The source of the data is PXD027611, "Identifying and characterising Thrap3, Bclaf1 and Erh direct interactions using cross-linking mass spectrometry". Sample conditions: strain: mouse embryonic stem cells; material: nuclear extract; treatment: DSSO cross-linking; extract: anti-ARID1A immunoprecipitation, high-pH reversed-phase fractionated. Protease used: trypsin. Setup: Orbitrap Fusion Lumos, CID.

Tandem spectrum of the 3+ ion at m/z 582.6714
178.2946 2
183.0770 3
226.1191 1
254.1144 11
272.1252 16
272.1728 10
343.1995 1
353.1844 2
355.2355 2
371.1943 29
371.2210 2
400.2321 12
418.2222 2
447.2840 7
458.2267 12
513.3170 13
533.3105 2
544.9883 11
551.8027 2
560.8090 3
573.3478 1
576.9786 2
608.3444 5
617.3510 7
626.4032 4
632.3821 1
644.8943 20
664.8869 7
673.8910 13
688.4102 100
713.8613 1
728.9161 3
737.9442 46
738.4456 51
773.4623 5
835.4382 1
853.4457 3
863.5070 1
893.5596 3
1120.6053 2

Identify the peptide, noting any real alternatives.
[Acetyl]-ASAVSPANLPAVLLQPR (confidence 99%)

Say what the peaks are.
y13^2 at 688.4102, y14^2 isotope at 738.4456, y14^2 at 737.9442, b4 at 371.1943, y12^2 at 644.8943, b3 at 272.1252, y4 at 513.3170, y3 at 400.2321, b5 at 458.2267, b3-H2O at 254.1144, y16^3 at 544.9883, y2 at 272.1728, y8^2 at 447.2840, y15^2 at 773.4623, y5 at 626.4032, y8 at 893.5596, b9 at 853.4457, b2-H2O at 183.0770, b12 at 1120.6053, b4-H2O at 353.1844, internal LLQ at 355.2355, b9-H2O at 835.4382, a4 at 343.1995, internal QP at 226.1191